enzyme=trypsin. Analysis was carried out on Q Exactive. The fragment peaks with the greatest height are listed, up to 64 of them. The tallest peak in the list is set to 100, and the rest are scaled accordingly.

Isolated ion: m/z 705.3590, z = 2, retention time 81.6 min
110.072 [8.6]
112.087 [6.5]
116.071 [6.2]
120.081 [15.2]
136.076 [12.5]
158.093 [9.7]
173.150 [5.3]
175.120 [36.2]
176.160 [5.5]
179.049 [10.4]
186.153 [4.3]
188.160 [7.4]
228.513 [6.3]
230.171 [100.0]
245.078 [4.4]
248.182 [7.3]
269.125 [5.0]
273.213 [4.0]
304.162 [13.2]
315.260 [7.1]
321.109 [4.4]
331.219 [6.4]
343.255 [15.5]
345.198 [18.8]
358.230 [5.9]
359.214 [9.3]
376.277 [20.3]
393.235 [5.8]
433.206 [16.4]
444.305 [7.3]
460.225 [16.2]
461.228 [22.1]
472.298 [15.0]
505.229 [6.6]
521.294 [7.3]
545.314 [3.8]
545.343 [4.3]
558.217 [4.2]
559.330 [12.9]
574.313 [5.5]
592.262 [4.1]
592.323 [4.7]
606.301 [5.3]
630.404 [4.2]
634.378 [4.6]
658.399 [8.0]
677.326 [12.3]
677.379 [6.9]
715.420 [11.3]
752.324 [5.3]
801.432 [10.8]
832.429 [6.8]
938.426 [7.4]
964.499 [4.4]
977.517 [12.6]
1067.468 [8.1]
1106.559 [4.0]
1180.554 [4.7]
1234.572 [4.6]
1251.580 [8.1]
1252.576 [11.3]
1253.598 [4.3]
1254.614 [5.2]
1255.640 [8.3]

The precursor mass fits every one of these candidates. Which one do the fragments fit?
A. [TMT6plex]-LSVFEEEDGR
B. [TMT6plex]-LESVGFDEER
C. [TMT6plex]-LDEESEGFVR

B ([TMT6plex]-LESVGFDEER).

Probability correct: 0.99
Peak assignments: R-NH3 immonium (112.087), F immonium (120.081), y1-NH3 (158.093), y1 (175.120), tag ion (230.171), y2 (304.162), a1 (315.260), b1 (343.255), y3 (433.206), a2 (444.305), b2 (472.298), b3 (559.330), a4 (630.404), b4 (658.399), b5 (715.420), y6 (752.324), y8 (938.426), b7 (977.517), y9 (1067.468), b8 (1106.559)